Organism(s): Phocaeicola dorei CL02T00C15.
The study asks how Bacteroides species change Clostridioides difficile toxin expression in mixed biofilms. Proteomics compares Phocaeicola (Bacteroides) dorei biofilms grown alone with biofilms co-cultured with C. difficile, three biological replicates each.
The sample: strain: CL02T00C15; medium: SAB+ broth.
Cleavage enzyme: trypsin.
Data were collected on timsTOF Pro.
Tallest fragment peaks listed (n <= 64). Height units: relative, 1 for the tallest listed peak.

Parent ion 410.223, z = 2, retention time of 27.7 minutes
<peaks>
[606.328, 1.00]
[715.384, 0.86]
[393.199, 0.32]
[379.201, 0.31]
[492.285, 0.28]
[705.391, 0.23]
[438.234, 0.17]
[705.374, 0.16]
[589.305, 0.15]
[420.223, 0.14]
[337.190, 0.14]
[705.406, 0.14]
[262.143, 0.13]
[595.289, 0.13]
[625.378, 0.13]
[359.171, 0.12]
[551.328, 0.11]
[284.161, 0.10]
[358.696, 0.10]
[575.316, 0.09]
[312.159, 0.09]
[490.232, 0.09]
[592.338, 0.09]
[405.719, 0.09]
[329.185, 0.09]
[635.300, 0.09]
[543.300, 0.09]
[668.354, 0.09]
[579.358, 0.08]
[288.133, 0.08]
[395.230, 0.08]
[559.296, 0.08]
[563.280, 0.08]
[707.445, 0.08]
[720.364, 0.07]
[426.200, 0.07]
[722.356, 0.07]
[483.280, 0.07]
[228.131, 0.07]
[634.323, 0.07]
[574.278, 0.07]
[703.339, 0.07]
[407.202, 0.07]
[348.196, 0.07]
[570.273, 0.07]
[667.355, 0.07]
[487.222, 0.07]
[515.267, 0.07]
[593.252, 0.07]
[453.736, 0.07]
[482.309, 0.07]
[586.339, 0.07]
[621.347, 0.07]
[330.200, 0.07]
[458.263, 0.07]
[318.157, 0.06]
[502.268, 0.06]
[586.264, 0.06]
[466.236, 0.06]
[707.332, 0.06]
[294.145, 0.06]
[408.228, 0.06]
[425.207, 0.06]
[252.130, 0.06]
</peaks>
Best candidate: NVNITMK
Est. probability: 95%
Molecular formula: C34H62N10O11S
Calculated monoisotopic mass: 818.4320 Da
Explained intensity: 26%
Backbone bonds with an ion: 4 of 6
Stretches of unproven order: T5-K7
Peak annotations: 329.185 (int NIT); 379.201 (y3); 492.285 (y4); 589.305 (y5-NH3); 606.328 (y5); 705.391 (y6)